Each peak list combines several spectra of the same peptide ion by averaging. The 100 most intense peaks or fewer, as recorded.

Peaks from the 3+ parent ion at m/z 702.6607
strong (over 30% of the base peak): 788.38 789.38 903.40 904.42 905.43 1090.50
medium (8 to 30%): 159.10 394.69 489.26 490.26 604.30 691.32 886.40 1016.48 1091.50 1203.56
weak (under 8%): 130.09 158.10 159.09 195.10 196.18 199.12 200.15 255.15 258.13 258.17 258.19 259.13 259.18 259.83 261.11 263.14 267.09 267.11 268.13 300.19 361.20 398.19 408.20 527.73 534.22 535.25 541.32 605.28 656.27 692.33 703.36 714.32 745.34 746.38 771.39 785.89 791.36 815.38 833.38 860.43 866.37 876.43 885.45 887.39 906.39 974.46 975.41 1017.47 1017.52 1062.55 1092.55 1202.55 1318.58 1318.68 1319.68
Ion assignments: 361.20 -> y2, 489.26 -> y4, 604.30 -> y5, 691.32 -> y6, 788.38 -> y7, 394.69 -> y7++, 903.40 -> y8, 1016.48 -> y9, 1202.55 -> y10, 833.38 -> b7, 904.42 -> b8, 1090.50 -> b9, 1203.56 -> b10, 1318.58 -> b11, 714.32 -> b6-H2O, 815.38 -> b7-H2O, 408.20 -> b7-H2O++, 886.40 -> b8-H2O, 887.39 -> b8-NH3, 876.43 -> a8, 258.13 -> int. AW, 159.10 -> immonium W, 490.26 -> y4 isotope, 692.33 -> y6 isotope, 789.38 -> y7 isotope, 905.43 -> b8 isotope, 1017.47 -> y9 isotope, 1091.50 -> b9 isotope
Interpretation: DFRDPTTAWIDPSDGAWR
Confidence: 0.99
Chemical formula: C94H132N26O30
Calculated monoisotopic mass: 2104.9603 Da
Explained intensity: 82%
Bond coverage: 9 of 17
Stretches of unproven order: D1-T7, G15-A16, W17-R18

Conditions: Species: Zea mays. How were the ions fragmented? By CID.